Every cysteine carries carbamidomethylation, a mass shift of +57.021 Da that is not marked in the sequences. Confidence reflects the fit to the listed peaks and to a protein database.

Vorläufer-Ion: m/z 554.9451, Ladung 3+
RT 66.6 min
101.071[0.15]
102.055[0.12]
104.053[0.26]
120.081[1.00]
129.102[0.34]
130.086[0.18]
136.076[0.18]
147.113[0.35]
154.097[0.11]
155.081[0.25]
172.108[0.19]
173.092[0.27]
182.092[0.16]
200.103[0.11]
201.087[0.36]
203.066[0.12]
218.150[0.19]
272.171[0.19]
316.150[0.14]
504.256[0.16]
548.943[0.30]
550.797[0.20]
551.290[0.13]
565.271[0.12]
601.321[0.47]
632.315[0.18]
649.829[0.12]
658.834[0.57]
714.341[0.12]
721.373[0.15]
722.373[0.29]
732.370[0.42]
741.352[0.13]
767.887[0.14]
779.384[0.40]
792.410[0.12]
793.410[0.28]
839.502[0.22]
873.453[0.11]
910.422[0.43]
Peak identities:
147.113 y1
218.150 y2
873.453 y9
550.797 y11++
601.321 y12++
658.834 y13++
732.370 y14++
767.887 y15++
200.103 b2
129.102 y1-H2O
130.086 y1-NH3
649.829 y13-H2O++
182.092 b2-H2O
714.341 b14-H2O++
101.071 a1
172.108 a2
548.943 precursor-H2O+++
155.081 int(PG)
173.092 int(TA)
104.053 immonium M
120.081 immonium F
Best candidate: QAFDTARPGLDAMAAK
Assignment confidence: high, 99%
Modified residues: none | Monoisotopic mass: 1661.8195 Da | Precursor error: -3.6 ppm | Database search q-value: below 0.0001 | Neutral mass: 1661.813 Da | Residues whose order the peaks leave open: A6-R7, P8-A14
Apparently also in the isolation window: AEMFQGNWK [z=2] - b2 201.087, y4 504.256, y5 632.315, y6 779.384, y7 910.422

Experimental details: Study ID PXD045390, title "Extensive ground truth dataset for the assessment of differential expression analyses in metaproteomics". A ground-truth metaproteomics dataset built to benchmark statistical methods for differential protein abundance. Six microbes were grown in biological quadruplicate under one or two conditions (temperature, light, medium, or closely related strains) and their peptides were mixed at defined ratios into three background matrices (mouse feces, sterile corn root, gnotobiotic mouse feces), giving 13 mixes of different complexity in quadruplicate; pure cultures were also measured. The peptides come from proteins digested with trypsin. Instrument: Orbitrap Exploris 480, HCD.